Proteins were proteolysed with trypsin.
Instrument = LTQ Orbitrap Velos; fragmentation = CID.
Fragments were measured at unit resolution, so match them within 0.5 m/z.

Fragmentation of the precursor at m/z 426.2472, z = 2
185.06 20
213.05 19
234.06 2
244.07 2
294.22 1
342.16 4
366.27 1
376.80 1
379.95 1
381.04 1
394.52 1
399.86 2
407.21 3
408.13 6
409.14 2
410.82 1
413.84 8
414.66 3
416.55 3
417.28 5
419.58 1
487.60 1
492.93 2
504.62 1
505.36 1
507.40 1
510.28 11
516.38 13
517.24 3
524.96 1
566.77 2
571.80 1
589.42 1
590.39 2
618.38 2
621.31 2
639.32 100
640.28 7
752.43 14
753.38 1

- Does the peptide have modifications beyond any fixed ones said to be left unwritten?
  No, none.

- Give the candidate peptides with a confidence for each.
  VLEYLSK (0.99)

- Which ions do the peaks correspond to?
  a2	185.06
b2	213.05
b3	342.16
prec-H2O^2+	417.28
y4	510.28
y5	639.32
y5 iso1	640.28
y6	752.43
y6 iso1	753.38

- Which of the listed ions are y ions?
  y4, y5 and y6.